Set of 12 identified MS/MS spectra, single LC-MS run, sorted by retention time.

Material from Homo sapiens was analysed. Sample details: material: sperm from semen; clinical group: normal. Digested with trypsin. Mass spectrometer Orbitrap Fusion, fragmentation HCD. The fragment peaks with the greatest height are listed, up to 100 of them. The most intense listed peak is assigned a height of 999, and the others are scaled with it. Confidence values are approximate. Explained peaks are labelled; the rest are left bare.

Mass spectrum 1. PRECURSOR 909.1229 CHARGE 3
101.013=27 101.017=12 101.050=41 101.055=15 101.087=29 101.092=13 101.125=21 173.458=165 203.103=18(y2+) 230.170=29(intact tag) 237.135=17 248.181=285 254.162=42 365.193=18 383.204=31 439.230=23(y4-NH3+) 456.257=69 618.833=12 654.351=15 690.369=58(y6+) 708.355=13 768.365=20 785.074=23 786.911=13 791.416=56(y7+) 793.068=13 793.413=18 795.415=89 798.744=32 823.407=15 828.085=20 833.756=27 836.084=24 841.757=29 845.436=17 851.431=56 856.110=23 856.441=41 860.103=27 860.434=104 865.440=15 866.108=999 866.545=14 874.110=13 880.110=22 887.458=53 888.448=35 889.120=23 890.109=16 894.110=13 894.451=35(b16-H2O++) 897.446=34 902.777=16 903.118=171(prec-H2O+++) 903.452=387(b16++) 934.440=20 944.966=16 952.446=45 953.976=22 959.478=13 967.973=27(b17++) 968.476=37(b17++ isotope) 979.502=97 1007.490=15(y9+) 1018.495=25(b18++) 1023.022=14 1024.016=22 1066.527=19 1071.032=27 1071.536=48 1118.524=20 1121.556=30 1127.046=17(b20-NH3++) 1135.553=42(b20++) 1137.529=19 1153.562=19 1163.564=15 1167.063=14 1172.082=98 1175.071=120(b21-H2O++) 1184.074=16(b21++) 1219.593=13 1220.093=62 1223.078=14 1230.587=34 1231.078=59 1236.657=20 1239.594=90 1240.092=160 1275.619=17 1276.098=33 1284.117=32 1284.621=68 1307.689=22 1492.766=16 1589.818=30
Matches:
1) (+229.16)-EPRPNSSPSPSPGQASETPHPRPS | fairly confident, 85%
2) something unlisted | doubtful, 15%

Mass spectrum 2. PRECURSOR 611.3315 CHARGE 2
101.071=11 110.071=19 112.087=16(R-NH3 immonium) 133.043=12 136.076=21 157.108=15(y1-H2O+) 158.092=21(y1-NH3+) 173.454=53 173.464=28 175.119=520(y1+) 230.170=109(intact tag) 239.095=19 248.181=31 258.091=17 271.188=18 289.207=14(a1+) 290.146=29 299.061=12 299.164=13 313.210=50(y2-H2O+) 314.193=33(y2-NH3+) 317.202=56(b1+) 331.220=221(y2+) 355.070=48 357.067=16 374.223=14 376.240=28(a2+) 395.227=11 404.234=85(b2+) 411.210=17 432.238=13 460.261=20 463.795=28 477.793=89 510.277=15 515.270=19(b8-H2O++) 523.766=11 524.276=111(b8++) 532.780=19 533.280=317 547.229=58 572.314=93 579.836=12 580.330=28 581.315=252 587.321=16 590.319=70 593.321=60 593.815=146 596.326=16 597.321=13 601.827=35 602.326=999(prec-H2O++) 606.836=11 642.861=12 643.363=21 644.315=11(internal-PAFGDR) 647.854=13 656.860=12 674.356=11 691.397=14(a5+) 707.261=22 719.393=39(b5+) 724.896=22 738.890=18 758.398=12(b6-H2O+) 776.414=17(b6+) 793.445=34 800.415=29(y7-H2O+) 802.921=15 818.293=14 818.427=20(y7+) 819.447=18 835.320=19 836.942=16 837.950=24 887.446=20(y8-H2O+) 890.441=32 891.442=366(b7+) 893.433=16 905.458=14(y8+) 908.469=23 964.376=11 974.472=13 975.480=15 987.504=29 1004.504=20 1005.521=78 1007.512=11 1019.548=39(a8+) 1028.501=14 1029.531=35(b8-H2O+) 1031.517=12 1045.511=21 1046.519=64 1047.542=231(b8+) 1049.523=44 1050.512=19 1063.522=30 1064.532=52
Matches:
1) (+229.16)-SSPAFGDRR | confident, 98%

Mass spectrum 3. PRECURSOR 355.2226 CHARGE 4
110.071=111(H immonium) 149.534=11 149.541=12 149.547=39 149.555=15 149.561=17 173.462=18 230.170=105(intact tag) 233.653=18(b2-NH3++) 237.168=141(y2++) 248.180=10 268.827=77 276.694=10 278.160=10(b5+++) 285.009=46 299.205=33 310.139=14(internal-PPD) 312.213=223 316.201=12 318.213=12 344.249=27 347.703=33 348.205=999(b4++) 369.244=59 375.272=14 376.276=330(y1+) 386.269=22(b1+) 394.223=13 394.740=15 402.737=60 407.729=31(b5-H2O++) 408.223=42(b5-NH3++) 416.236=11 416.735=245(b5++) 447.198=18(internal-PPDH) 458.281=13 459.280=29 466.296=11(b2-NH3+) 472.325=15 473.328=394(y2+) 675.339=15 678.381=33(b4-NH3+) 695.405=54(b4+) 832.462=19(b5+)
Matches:
1) (+229.16)-RPPDHIPK(+229.16) | confident, 99%

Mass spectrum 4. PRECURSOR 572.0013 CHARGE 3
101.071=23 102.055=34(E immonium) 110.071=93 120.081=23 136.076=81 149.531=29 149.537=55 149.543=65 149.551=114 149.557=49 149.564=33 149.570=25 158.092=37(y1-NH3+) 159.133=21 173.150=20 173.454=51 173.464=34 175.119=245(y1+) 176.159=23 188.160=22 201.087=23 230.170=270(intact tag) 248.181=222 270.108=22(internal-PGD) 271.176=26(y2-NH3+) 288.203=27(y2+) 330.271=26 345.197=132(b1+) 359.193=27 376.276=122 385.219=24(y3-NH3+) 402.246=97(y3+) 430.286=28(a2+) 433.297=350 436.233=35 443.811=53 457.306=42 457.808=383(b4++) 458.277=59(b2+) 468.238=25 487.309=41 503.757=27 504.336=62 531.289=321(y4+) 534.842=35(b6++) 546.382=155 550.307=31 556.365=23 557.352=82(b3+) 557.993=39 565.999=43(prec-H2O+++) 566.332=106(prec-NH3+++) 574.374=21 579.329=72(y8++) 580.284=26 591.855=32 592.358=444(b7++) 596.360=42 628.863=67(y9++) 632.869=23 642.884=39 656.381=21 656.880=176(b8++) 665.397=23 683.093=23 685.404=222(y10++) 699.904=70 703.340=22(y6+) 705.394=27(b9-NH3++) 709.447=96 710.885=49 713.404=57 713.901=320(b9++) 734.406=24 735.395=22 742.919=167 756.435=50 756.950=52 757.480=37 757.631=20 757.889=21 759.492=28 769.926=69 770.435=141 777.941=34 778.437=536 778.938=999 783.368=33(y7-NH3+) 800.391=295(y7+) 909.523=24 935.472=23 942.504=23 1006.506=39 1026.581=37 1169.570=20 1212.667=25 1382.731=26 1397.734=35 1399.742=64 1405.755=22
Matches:
1) (+229.16)-DLVK(+229.16)PGDENLR | confident, 99%

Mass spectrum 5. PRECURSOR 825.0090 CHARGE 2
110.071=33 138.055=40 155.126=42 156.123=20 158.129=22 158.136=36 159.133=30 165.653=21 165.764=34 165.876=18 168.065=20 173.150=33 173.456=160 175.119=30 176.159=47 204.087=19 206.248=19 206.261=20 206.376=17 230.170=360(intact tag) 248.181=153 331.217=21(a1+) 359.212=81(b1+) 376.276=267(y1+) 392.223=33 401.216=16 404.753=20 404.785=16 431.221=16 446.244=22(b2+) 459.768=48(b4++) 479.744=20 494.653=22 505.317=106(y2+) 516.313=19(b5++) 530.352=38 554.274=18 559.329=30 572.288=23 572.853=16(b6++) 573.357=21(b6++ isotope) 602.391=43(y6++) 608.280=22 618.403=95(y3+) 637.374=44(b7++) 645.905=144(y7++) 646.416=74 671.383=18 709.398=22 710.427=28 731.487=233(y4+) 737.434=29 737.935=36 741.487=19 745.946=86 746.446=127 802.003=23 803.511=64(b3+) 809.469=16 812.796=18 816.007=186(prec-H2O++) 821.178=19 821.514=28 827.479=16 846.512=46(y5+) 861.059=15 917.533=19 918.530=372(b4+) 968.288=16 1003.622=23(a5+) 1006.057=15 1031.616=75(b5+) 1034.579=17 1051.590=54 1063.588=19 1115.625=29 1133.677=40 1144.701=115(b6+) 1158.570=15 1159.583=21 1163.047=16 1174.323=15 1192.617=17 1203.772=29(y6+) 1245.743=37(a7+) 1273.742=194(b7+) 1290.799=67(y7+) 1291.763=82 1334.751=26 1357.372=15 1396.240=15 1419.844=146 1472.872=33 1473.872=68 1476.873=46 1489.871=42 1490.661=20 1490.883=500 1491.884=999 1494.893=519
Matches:
1) (+229.16)-ESK(+229.16)DILEK(+229.16) | confident, 99%

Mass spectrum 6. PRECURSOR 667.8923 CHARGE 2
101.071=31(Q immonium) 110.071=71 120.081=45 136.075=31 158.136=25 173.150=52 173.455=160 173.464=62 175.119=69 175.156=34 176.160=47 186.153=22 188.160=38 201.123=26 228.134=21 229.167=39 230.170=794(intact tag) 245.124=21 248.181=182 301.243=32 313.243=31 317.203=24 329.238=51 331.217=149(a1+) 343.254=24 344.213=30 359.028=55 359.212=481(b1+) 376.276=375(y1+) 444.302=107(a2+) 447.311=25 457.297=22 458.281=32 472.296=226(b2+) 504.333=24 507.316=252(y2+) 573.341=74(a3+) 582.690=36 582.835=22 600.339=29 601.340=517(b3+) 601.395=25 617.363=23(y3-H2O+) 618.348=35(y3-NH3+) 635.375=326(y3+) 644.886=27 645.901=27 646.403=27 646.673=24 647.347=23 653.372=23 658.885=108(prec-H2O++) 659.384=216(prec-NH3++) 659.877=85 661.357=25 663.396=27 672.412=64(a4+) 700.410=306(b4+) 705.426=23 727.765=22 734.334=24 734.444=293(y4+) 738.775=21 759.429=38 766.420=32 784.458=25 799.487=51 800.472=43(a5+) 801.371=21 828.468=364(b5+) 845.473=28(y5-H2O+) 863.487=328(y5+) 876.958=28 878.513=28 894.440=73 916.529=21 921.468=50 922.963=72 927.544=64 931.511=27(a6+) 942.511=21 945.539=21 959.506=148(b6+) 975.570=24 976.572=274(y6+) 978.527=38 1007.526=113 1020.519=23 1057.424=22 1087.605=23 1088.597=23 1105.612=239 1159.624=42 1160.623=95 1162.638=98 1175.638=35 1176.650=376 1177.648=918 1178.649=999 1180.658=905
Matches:
1) (+229.16)-EIEVQMK(+229.16) | confident, 99%

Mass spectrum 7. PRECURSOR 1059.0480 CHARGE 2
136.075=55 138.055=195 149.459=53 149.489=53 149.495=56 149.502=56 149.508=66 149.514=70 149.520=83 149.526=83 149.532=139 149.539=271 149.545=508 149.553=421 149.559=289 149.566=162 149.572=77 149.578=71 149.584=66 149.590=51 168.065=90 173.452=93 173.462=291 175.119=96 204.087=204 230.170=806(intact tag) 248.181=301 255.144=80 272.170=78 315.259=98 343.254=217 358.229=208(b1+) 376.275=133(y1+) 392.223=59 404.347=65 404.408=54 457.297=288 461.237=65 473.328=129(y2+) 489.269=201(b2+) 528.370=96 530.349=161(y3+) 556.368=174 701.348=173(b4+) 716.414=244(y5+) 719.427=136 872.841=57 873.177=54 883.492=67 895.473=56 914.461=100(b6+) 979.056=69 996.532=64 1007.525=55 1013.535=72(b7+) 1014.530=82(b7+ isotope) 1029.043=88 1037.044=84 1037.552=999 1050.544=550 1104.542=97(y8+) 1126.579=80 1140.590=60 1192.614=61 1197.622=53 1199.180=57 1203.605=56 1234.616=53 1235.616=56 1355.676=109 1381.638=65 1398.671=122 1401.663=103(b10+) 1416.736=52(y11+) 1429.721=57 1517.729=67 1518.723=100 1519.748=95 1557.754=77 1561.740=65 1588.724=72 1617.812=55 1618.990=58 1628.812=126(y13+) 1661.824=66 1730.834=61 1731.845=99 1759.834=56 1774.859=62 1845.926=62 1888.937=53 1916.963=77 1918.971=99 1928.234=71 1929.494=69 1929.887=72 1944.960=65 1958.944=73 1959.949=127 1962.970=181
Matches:
1) (+229.16)-QMPDVNVSWDGEGPK(+229.16) | fairly confident, 90%

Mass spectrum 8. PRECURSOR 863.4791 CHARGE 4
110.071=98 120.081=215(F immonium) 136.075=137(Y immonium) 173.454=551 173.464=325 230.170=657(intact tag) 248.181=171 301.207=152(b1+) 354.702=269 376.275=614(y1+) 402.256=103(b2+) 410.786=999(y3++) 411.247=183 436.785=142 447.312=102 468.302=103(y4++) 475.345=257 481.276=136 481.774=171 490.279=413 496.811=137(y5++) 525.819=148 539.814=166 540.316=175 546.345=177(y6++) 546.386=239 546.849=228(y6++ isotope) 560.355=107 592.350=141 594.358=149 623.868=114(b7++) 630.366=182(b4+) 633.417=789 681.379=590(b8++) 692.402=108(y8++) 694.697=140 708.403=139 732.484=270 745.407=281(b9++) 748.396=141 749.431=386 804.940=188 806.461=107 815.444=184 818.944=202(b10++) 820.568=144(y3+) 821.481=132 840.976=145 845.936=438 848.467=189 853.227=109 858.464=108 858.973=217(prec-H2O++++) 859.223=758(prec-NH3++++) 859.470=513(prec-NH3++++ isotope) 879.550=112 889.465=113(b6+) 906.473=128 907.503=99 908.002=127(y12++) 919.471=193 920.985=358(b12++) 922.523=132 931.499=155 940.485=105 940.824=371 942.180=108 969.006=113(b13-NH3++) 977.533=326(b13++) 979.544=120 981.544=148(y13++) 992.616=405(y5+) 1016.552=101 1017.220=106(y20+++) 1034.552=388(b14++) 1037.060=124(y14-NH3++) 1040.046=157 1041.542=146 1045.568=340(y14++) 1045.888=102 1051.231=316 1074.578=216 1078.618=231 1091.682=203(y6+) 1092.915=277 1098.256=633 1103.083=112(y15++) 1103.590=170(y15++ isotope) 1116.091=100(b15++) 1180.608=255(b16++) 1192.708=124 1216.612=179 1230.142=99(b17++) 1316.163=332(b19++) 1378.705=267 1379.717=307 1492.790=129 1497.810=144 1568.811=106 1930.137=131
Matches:
1) (+229.16)-ATVEC(+57.02)VK(+229.16)DQFGFINYEVGDSK(+229.16)K(+229.16) | fairly confident, 90%

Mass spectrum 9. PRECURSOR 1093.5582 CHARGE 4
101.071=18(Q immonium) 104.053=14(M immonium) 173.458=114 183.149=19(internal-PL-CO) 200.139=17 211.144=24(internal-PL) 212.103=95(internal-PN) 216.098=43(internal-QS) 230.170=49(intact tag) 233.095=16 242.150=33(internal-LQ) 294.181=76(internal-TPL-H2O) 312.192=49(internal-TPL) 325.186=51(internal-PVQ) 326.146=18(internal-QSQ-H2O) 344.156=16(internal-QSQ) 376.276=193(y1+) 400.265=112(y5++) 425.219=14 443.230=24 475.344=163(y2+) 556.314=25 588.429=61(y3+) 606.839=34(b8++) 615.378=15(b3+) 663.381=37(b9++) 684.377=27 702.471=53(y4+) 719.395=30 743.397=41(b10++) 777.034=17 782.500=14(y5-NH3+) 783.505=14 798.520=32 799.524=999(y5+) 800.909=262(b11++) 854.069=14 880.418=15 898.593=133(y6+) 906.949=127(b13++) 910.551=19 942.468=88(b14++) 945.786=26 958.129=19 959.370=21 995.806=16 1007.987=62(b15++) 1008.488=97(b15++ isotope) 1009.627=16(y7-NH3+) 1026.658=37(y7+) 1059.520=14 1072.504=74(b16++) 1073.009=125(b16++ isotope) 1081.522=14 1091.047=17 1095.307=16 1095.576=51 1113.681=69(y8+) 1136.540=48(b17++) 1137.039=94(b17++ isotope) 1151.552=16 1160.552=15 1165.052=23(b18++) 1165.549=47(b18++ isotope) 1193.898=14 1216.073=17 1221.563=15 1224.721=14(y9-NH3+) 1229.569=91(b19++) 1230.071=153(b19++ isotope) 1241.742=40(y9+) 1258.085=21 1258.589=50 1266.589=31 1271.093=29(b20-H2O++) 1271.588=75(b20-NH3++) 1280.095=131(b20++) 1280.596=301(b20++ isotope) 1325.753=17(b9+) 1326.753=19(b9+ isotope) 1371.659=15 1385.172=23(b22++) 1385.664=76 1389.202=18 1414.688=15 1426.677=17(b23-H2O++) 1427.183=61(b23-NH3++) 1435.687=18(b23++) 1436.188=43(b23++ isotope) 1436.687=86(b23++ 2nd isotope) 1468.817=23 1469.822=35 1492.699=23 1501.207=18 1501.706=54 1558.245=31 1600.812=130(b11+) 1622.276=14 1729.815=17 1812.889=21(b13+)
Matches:
1) (+229.16)-QTRPVQSWLC(+57.02)DPDAMEQGETPLTM(+15.99)LQSQVPNIVK(+229.16) | confident, 99%

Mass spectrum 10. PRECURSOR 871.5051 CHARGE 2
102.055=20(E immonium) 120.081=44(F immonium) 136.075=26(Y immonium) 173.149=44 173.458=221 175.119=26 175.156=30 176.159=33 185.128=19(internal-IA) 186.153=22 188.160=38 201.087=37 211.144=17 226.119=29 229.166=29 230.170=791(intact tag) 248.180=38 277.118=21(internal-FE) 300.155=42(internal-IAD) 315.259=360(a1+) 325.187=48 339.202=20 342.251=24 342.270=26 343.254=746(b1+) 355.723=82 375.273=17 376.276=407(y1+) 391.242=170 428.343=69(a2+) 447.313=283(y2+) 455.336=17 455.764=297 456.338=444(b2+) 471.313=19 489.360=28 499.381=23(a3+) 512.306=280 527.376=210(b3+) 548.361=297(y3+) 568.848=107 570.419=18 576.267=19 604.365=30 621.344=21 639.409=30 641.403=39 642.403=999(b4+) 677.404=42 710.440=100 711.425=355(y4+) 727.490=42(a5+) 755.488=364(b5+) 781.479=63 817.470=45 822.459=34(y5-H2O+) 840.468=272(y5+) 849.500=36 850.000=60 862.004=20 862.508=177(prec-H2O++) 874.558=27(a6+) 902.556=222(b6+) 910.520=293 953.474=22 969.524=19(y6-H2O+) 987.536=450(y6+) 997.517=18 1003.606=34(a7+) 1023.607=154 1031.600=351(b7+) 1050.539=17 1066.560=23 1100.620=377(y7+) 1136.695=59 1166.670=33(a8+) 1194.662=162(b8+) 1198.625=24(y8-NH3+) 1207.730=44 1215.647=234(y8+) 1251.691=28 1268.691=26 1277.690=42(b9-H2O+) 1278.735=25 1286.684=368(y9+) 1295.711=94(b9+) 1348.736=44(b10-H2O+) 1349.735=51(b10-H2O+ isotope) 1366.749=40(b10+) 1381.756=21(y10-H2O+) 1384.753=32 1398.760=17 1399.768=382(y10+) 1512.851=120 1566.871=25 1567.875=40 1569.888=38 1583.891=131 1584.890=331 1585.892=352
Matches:
1) (+229.16)-IIADIFEYTAK(+229.16) | fairly confident, 90%

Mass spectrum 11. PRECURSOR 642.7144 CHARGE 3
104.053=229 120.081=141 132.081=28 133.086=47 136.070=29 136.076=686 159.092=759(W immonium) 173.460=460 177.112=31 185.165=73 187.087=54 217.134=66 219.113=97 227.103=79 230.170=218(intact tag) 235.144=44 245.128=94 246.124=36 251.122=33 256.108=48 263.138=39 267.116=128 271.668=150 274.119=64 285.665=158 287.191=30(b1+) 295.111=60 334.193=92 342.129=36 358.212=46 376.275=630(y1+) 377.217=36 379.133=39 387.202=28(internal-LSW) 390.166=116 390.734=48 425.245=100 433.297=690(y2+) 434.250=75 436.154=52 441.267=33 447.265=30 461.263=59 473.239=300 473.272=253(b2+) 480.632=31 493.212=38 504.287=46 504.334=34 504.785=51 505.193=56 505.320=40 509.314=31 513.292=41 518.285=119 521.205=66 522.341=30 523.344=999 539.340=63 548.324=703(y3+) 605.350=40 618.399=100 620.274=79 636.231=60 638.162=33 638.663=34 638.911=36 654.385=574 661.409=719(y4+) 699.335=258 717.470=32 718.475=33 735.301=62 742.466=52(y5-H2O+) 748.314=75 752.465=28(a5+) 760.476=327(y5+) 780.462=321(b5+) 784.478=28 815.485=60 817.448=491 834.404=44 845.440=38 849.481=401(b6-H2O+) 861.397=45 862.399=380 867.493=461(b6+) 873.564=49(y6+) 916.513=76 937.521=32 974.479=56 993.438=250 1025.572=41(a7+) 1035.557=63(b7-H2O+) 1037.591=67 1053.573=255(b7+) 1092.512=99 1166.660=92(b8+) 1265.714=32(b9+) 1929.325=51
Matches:
1) (+229.16)-GWPPLSWLVIDGK(+229.16) | confident, 99%

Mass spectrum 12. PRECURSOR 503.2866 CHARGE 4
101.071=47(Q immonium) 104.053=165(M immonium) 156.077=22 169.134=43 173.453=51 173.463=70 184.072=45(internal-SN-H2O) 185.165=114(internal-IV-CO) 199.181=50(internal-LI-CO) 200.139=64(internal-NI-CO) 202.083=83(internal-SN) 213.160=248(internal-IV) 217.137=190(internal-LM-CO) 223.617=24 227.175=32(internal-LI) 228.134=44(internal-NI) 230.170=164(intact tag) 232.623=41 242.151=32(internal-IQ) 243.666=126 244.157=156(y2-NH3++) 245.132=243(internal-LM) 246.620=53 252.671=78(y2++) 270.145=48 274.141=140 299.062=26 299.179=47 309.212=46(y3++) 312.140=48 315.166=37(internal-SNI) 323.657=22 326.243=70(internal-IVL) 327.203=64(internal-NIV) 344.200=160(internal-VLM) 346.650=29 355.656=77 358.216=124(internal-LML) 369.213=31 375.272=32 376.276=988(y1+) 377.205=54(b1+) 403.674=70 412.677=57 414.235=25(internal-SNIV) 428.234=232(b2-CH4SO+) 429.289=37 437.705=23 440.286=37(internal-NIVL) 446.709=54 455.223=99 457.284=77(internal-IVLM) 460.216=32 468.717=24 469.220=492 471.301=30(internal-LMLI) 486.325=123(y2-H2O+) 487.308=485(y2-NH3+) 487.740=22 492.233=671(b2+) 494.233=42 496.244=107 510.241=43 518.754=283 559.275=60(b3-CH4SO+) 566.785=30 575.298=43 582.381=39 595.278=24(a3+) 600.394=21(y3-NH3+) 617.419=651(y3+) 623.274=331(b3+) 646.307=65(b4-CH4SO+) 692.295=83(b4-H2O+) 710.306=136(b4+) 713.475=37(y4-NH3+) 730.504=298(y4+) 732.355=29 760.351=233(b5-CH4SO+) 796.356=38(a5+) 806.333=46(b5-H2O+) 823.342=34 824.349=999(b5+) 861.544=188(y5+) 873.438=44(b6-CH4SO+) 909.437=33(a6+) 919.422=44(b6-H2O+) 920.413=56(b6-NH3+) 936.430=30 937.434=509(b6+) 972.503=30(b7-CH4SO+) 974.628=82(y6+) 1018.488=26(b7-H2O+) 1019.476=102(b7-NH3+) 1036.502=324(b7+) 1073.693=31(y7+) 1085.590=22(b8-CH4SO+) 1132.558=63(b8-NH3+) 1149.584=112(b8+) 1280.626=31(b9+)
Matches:
1) (+229.16)-M(+15.99)DMSNIVLMLIQK(+229.16) | confident, 99%